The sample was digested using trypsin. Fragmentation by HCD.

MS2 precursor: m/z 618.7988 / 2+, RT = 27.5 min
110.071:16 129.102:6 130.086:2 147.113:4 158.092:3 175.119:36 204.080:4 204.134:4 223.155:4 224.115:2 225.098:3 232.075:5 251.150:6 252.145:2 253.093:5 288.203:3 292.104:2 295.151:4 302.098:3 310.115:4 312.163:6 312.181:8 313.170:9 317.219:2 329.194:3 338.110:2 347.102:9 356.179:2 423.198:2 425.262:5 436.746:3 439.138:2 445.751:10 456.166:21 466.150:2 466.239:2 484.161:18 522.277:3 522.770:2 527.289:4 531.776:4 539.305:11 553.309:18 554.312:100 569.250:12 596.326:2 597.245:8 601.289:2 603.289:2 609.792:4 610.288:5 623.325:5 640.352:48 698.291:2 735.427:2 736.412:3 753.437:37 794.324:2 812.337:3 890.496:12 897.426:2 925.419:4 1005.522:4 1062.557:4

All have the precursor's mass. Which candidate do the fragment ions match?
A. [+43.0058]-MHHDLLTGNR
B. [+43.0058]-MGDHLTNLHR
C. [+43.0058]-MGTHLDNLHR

The answer is B, [+43.0058]-MGDHLTNLHR.

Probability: 0.99
Identified fragments: 110.071 (imm. H), 158.092 (y1-NH3), 175.119 (y1), 204.080 (a2), 223.155 (int(HL-CO)), 225.098 (int(DH-CO)), 232.075 (b2), 251.150 (int(HL)), 253.093 (int(DH)), 295.151 (y2-NH3), 310.115 (int(GDH)), 312.163 (y5-NH3^2), 312.181 (y2), 347.102 (b3), 423.198 (int(GDHL)), 425.262 (y3), 436.746 (y7-H2O^2), 445.751 (y7^2), 456.166 (a4), 466.150 (b4-H2O), 466.239 (int(HLTN)), 484.161 (b4), 522.277 (y4-NH3), 522.770 (y9-H2O^2), 531.776 (y9^2), 539.305 (y4), 569.250 (a5), 597.245 (b5), 609.792 (precursor-H2O^2), 610.288 (precursor-NH3^2), 623.325 (y5-NH3), 640.352 (y5), 698.291 (b6), 735.427 (y6-H2O), 736.412 (y6-NH3), 753.437 (y6), 794.324 (b7-H2O), 812.337 (b7), 890.496 (y7), 897.426 (a8), 925.419 (b8), 1005.522 (y8)